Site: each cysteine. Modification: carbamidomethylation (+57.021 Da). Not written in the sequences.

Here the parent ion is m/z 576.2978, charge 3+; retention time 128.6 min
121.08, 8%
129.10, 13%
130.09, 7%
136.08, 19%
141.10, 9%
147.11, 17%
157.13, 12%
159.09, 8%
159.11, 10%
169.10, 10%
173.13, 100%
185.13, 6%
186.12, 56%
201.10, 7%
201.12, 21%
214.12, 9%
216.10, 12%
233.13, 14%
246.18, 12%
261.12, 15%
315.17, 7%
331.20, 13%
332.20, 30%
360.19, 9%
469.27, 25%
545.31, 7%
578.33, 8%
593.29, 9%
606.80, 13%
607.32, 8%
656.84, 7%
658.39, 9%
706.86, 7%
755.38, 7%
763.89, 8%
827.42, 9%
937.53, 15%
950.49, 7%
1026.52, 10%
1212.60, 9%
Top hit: SLNTVWAQHLSDEVK
Probability: 99%
Other possibilities: none close
Modified residues: none; Chemical formula: C76H119N21O25; Error: +1.7 ppm; Neutral mass: 1725.872 Da; Residues the ladder does not order: S1-L2, T4-V5, A7-Q8, H9-E13
Peaks accounted for: a2 (173.13), b2 (201.12), y1 (147.11), y1-H2O (129.10), y10^2 (606.80), int. NT (216.10), y2 (246.18), y9 (1026.52), y10 (1212.60), y7 (827.42), W immonium (159.09), y13^2 (763.89), y1-NH3 (130.09), b3 (315.17), y12^2 (706.86)

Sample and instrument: Taxon: Physcomitrium patens. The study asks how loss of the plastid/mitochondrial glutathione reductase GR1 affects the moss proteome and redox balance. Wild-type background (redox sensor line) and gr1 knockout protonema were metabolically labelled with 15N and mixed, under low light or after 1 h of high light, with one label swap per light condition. Proteolysis was carried out with trypsin. The measurements used Q Exactive as the mass spectrometer and HCD for fragmentation.